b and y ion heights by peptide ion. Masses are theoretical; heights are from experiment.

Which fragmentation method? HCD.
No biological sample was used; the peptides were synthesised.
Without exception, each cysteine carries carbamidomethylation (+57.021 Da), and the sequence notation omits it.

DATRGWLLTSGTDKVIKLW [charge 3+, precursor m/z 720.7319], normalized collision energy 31
187.071 10 b2
205.097 83 y1
318.181 60 y2
344.164 7 b6(2+)
393.765 11 y6(2+)
400.706 20 b7(2+)
446.276 25 y3
451.279 8 y7(2+)
457.248 7 b8(2+)
507.772 15 b9(2+)
530.313 8 y9(2+)
559.360 8 y4
573.830 17 y10(2+)
687.321 32 b6
786.524 7 y6
800.405 92 b7
801.418 100 b15(2+)
857.960 45 b16(2+)
901.551 10 y7
913.489 61 b8
922.007 53 b17(2+)
978.549 40 b18(2+)
1014.537 20 b9
1059.620 11 y9
1101.569 11 b10
1146.652 15 y10
1374.665 15 b13

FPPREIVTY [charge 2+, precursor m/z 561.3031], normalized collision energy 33
182.081 50 y1
245.128 12 b2
283.129 50 y2
314.166 1 b5(2+)
370.708 6 b6(2+)
382.197 1 y3
420.242 4 b7(2+)
470.766 3 b8(2+)
487.769 26 y8(2+)
498.282 2 b4
627.325 7 b5
740.409 26 b6
780.425 2 y6
839.477 55 b7
877.478 100 y7
940.525 14 b8
974.531 12 y8

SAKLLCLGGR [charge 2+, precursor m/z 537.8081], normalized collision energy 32
159.076 6 b2
175.119 3 y1
232.140 2 y2
281.642 1 y5(2+)
287.171 13 b3
289.162 11 y3
338.184 1 y6(2+)
394.726 1 y7(2+)
400.255 42 b4
402.246 11 y4
458.773 60 y8(2+)
494.292 9 y9(2+)
513.340 11 b5
562.277 53 y5
673.370 2 b6
675.361 100 y6
786.454 1 b7
788.445 84 y7
843.476 1 b8
900.497 1 b9
916.540 11 y8
987.577 1 y9

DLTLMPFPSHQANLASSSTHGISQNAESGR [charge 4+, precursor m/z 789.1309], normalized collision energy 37
175.119 11 y1
229.118 49 b2
232.140 4 y2
319.172 23 y3
330.166 67 b3
443.250 10 b4
448.215 8 y4
519.252 11 y5
574.291 3 b5
578.279 27 y11(2+)
628.803 7 y12(2+)
633.295 17 y6
634.311 5 b11(2+)
672.319 4 y13(2+)
672.323 4 y20(3+)
715.835 5 y14(2+)
718.009 12 y21(3+)
747.020 4 y22(3+)
759.351 9 y15(2+)
761.354 15 y7
779.371 14 y23(3+)
794.869 9 y16(2+)
828.393 4 y24(3+)
848.386 64 y8
851.411 5 y17(2+)
904.425 3 y26(3+)
908.433 11 y18(2+)
943.951 15 y19(2+)
961.470 26 y9
999.983 8 b19(2+)
1007.980 7 y20(2+)
1018.491 100 y10
1076.510 8 y21(2+)
1120.026 5 y22(2+)
1155.550 25 y11
1168.552 7 y23(2+)
1256.598 10 y12
1290.613 3 y25(2+)
1343.630 7 y13
1430.662 5 y14
1517.694 12 y15
1588.731 7 y16
1701.815 3 y17
1815.858 3 y18
1886.895 2 y19

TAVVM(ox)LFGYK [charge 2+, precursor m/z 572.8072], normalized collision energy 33
147.113 8 y1
173.092 100 b2
272.160 31 b3
310.176 6 y2
367.198 25 y3
371.229 4 b4
387.696 2 y6(2+)
437.231 17 y7(2+)
486.765 3 y8(2+)
514.266 24 y4
627.350 28 y5
774.385 58 y6
873.454 74 y7
972.522 45 y8
1043.559 5 y9